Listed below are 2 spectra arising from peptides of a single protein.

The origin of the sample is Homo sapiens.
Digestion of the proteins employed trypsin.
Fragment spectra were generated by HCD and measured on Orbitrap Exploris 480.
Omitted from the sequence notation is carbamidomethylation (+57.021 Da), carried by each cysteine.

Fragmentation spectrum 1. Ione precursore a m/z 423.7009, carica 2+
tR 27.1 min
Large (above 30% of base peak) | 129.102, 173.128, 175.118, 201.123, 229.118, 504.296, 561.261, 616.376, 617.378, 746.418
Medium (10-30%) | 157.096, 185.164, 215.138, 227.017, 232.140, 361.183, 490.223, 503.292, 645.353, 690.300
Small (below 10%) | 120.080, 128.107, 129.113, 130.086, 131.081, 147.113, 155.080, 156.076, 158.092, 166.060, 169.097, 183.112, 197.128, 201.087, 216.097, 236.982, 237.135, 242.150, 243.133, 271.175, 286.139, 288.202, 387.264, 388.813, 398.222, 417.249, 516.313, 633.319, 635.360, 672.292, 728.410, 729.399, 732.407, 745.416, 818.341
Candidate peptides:
1. [Carbamyl]-LEAEEGR [0.90]
Ions assigned: a1 at 129.102; R immonium at 129.113; b1 at 157.096; y1-NH3 at 158.092; y1 at 175.118; y2 at 232.140; b2 at 286.139; y3 at 361.183; y4 at 490.223; y5 at 561.261; y6 at 690.300

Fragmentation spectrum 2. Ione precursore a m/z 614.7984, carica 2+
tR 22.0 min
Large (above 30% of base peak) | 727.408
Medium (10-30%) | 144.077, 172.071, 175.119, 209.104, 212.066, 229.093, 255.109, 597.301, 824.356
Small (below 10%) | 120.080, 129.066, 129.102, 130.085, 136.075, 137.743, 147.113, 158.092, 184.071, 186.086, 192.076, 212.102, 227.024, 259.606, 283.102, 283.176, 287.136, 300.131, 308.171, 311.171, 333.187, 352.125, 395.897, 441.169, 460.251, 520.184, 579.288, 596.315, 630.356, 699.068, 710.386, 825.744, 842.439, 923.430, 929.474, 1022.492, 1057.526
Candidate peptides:
1. [Carbamyl]-QGASDPPTVASR [0.85]
Ions assigned: GA internal at 129.066; a1 at 144.077; y1-NH3 at 158.092; b1 at 172.071; y1 at 175.119; b2-NH3 at 212.066; b2 at 229.093; b3-NH3 at 283.102; b3 at 300.131; y3 at 333.187; y6 at 630.356; y7-NH3 at 710.386; y7 at 727.408; y8 at 842.439; y9 at 929.474; y11 at 1057.526

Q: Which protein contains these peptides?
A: Ladinin-1 (LAD1, O00515).

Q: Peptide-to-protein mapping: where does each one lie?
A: LEAEEGR (113-119), QGASDPPTVASR (324-335).

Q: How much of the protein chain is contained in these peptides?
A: 4%, that is 19 of 517 residues.